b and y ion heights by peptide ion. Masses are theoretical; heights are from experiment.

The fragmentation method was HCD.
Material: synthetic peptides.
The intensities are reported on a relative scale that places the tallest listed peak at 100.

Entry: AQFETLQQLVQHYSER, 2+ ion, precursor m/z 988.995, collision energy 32
175.119: 31.67 y1
200.103: 96.39 b2
304.162: 9.65 y2
347.171: 30.20 b3
391.194: 45.87 y3
476.214: 13.45 b4
554.257: 54.10 y4
577.262: 20.57 b5
580.296: 5.50 y9(2+)
644.326: 11.15 y10(2+)
690.346: 19.42 b6
691.316: 82.52 y5
700.868: 13.89 y11(2+)
751.392: 17.02 y12(2+)
815.913: 11.51 y13(2+)
818.404: 8.64 b7
819.374: 100.00 y6
889.447: 27.86 y14(2+)
918.443: 84.81 y7
946.463: 11.82 b8
1031.527: 71.39 y8
1059.547: 13.76 b9
1159.585: 91.89 y9
1287.644: 94.38 y10
1400.728: 40.94 y11
1501.776: 37.57 y12
1586.796: 5.57 b13
1630.818: 22.25 y13
1777.887: 17.76 y14

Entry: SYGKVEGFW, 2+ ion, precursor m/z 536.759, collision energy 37
205.097: 100.00 y1
251.103: 16.10 b2
308.124: 5.82 b3
352.166: 18.29 y2
409.187: 1.52 y3
436.219: 7.31 b4
493.243: 1.57 y8(2+)
535.287: 13.00 b5
538.230: 3.81 y4
664.330: 6.97 b6
721.352: 15.53 b7
765.393: 3.56 y6
822.414: 31.25 y7
868.420: 5.75 b8

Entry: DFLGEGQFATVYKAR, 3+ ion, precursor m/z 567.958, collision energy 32
175.119: 20.46 y1
246.156: 11.81 y2
263.103: 100.00 b2
269.161: 3.25 y4(2+)
374.251: 16.10 y3
376.187: 7.18 b3
404.737: 5.20 y7(2+)
478.272: 11.37 y8(2+)
537.314: 41.14 y4
542.301: 4.89 y9(2+)
570.812: 30.40 y10(2+)
635.333: 18.80 y11(2+)
636.383: 24.37 y5
663.844: 78.81 y12(2+)
720.386: 36.57 y13(2+)
737.430: 60.06 y6
808.468: 69.34 y7
955.536: 52.93 y8
1140.616: 9.62 y10

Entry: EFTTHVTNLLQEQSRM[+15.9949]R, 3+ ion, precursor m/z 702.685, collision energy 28
175.119: 8.84 y1
277.118: 17.68 b2
347.177: 7.68 y5(2+)
378.166: 3.27 b3
475.727: 2.47 y7(2+)
588.811: 3.60 y9(2+)
616.273: 16.31 b5
642.833: 2.63 b11(2+)
645.833: 9.74 y10(2+)
693.346: 15.04 y5
696.357: 100.00 y11(2+)
715.341: 12.66 b6
745.891: 99.56 y12(2+)
814.420: 82.03 y13(2+)
822.389: 2.49 y6
864.944: 41.43 y14(2+)
892.950: 2.76 b15(2+)
915.468: 65.67 y15(2+)
930.432: 3.97 b8
950.447: 2.41 y7
1043.516: 4.03 b9
1156.600: 3.16 b10

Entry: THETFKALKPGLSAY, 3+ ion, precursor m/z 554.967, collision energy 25
182.081: 100.00 y1
235.106: 0.59 b4(2+)
239.114: 42.55 b2
253.118: 27.34 y2
340.150: 4.57 y3
368.156: 14.34 b3
372.687: 4.87 b6(2+)
408.206: 13.44 b7(2+)
424.747: 0.60 y8(2+)
453.234: 0.65 y4
460.266: 3.10 y9(2+)
464.748: 14.03 b8(2+)
469.204: 5.80 b4
524.313: 3.52 y10(2+)
528.795: 12.87 b9(2+)
597.848: 0.97 y11(2+)
605.833: 1.29 b11(2+)
607.309: 14.53 y6
616.273: 10.25 b5
648.372: 5.19 y12(2+)
662.375: 14.01 b12(2+)
705.891: 26.37 b13(2+)
712.893: 28.61 y13(2+)
735.404: 7.77 y7
741.409: 67.87 b14(2+)
744.367: 5.28 b6
781.422: 2.15 y14(2+)
815.405: 2.21 b7
848.488: 7.98 y8
919.525: 10.22 y9
928.489: 5.46 b8
1056.584: 0.86 b9

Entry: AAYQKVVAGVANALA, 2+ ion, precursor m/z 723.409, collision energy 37
143.081: 13.98 b2
203.139: 35.62 y2
274.176: 3.06 y3
306.145: 24.73 b3
380.721: 0.88 b7(2+)
388.219: 1.08 y4
416.240: 2.02 b8(2+)
434.203: 31.01 b4
444.751: 29.54 b9(2+)
459.256: 3.06 y5
494.285: 22.17 b10(2+)
529.803: 5.39 b11(2+)
562.298: 16.71 b5
586.825: 7.98 b12(2+)
622.343: 31.25 b13(2+)
661.367: 51.32 b6
760.435: 33.33 b7
831.472: 22.19 b8
888.494: 100.00 b9
987.562: 35.79 b10
1058.599: 25.61 b11
1172.642: 2.96 b12
1243.679: 3.69 b13

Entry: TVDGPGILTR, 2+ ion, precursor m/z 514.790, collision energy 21
175.119: 1.16 y1
201.123: 47.75 b2
276.167: 2.72 y2
316.150: 9.74 b3
328.708: 2.49 y6(2+)
357.219: 0.99 y7(2+)
373.172: 5.56 b4
389.251: 9.08 y3
414.732: 4.35 y8(2+)
464.267: 3.54 y9(2+)
502.335: 1.44 y4
559.356: 1.56 y5
640.330: 2.49 b7
656.409: 12.61 y6
713.430: 16.49 y7
753.414: 0.42 b8
828.457: 100.00 y8
927.526: 0.37 y9

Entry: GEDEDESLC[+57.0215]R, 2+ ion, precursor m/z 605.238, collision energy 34
175.119: 29.05 y1
187.071: 71.04 b2
302.098: 42.58 b3
335.150: 41.99 y2
431.141: 5.83 b4
448.234: 31.08 y3
535.266: 84.18 y4
546.168: 3.60 b5
664.308: 69.48 y5
779.335: 100.00 y6
908.378: 43.07 y7
1023.405: 84.91 y8

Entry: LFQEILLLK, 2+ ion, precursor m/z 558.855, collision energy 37
147.113: 93.51 y1
260.197: 84.52 y2
261.160: 54.79 b2
373.281: 100.00 y3
486.365: 49.05 y4
599.449: 33.06 y5
728.492: 76.56 y6
856.550: 71.78 y7

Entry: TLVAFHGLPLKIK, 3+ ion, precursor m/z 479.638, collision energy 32
147.113: 30.08 y1
215.139: 54.88 b2
260.197: 28.03 y2
299.718: 3.79 y5(2+)
314.207: 4.01 b3
385.245: 1.45 b4
388.292: 8.88 y3
453.300: 56.93 y8(2+)
501.376: 1.67 y4
526.834: 29.32 y9(2+)
562.353: 38.94 y10(2+)
598.429: 37.08 y5
611.887: 100.00 y11(2+)
668.429: 12.32 y12(2+)
711.513: 7.64 y6
768.534: 51.22 y7
839.477: 1.94 b8
905.593: 19.09 y8
1052.661: 6.45 y9

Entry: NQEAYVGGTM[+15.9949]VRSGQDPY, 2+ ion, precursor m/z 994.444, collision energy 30
243.109: 57.23 b2
279.134: 44.63 y2
372.151: 52.25 b3
394.161: 12.03 y3
443.188: 62.45 b4
606.252: 29.30 b5
705.320: 10.21 b6
705.328: 10.21 b13(2+)
822.374: 21.34 y7
1068.478: 8.37 y9
1169.526: 9.01 y10
1226.547: 14.10 y11
1283.568: 100.00 y12
1382.637: 42.50 y13
1545.700: 21.64 y14
1616.737: 9.53 y15
1709.755: 8.51 b16
1745.780: 11.74 y16

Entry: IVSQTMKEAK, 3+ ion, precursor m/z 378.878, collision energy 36
147.113: 100.00 y1
218.150: 63.62 y2
347.193: 39.40 y3
461.737: 10.24 y8(2+)
475.287: 21.80 y4
606.328: 49.78 y5
707.376: 84.96 y6
922.466: 13.81 y8

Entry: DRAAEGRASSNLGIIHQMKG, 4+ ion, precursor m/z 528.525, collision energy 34
204.134: 10.51 y2
272.135: 2.53 b2
300.650: 16.08 y5(2+)
335.175: 3.47 y3
343.172: 0.63 b3
357.192: 12.43 y6(2+)
378.691: 2.43 b7(2+)
410.206: 1.06 b12(3+)
413.734: 2.02 y7(2+)
414.210: 2.44 b4
429.213: 2.25 b13(3+)
442.245: 2.97 y8(2+)
457.726: 2.63 b9(2+)
463.233: 8.66 y4
466.908: 0.42 b14(3+)
498.787: 0.92 y9(2+)
501.242: 17.14 b10(2+)
504.602: 0.60 b15(3+)
504.609: 0.60 y14(3+)
523.616: 3.23 y15(3+)
543.252: 7.68 b5
550.289: 8.42 b16(3+)
558.263: 100.00 b11(2+)
590.309: 0.78 y17(3+)
592.975: 15.81 b17(3+)
599.324: 1.03 y11(2+)
600.292: 23.02 y5
614.805: 5.45 b12(2+)
636.655: 2.90 b18(3+)
642.840: 2.35 y12(2+)
643.316: 74.12 b13(2+)
678.359: 1.08 y13(2+)
679.353: 0.58 b19(3+)
699.858: 30.10 b14(2+)
713.376: 9.85 y6
756.400: 15.65 b15(2+)
756.409: 15.65 y14(2+)
824.929: 3.47 b16(2+)
826.460: 2.24 y7
883.482: 3.44 y8

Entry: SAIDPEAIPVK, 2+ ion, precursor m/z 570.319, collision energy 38
147.113: 20.41 y1
159.076: 25.66 b2
246.181: 6.56 y2
272.160: 4.97 b3
343.234: 100.00 y3
377.229: 18.73 y7(2+)
387.187: 3.00 b4
434.742: 0.66 y8(2+)
456.318: 7.11 y4
527.355: 9.90 y5
656.398: 7.83 y6
684.320: 0.75 b7
753.451: 33.42 y7
868.477: 8.79 y8
981.562: 2.32 y9